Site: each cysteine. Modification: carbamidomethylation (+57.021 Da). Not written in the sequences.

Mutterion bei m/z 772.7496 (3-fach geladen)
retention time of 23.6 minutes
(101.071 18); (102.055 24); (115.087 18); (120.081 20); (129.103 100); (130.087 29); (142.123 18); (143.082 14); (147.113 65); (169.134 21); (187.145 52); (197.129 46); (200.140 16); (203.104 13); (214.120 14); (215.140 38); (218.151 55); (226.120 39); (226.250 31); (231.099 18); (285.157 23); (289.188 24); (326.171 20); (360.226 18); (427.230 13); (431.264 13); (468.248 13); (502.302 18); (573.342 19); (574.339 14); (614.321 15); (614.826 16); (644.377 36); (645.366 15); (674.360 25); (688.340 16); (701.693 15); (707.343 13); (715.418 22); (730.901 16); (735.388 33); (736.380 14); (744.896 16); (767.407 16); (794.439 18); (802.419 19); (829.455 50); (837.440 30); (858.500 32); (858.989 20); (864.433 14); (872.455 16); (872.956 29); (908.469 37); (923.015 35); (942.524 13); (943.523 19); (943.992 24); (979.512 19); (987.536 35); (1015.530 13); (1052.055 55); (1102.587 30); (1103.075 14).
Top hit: LTEEEKNRLNFLNAAAAAAAAK (almost certain, 99%)
Modifications: none; Molecular formula: C100H166N30O33; Monoisotopic mass: 2315.2234 Da; Precursor error: +1.6 ppm; Backbone bonds with an ion: 12 of 21; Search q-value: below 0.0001; Observed mass: 2315.227 Da; Stretches of unproven order: L1-T2, E3-N10, F11-L12
Identified fragments:
(101.071 18) (?); (102.055 24) (imm(E)); (115.087 18) (?); (120.081 20) (imm(F)); (129.103 100) (y1-H2O); (130.087 29) (y1-NH3); (142.123 18) (?); (143.082 14) (?); (147.113 65) (y1); (169.134 21) (?); (187.145 52) (a2); (197.129 46) (b2-H2O); (200.140 16) (y2-H2O); (203.104 13) (?); (214.120 14) (internal-AAA); (215.140 38) (b2); (218.151 55) (y2); (226.120 39) (?); (226.250 31) (?); (231.099 18) (?); (285.157 23) (internal-AAAA); (289.188 24) (y3); (326.171 20) (b3-H2O); (360.226 18) (y4); (427.230 13) (?); (431.264 13) (y5); (468.248 13) (?); (502.302 18) (y6); (573.342 19) (y7); (574.339 14) (?); (614.321 15) (b10++); (614.826 16) (b10++ isotope); (644.377 36) (y8); (645.366 15) (?); (674.360 25) (?); (688.340 16) (?); (701.693 15) (?); (707.343 13) (?); (715.418 22) (y9); (730.901 16) (?); (735.388 33) (b12-H2O++); (736.380 14) (?); (744.896 16) (?); (767.407 16) (?); (794.439 18) (?); (802.419 19) (?); (829.455 50) (y10); (837.440 30) (?); (858.500 32) (?); (858.989 20) (?); (864.433 14) (?); (872.455 16) (b15++); (872.956 29) (b15++ isotope); (908.469 37) (?); (923.015 35) (?); (942.524 13) (?); (943.523 19) (?); (943.992 24) (?); (979.512 19) (?); (987.536 35) (?); (1015.530 13) (?); (1052.055 55) (?); (1102.587 30) (?); (1103.075 14) (?).

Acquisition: Protease used: trypsin. Mass spectrometer: Orbitrap Exploris 480.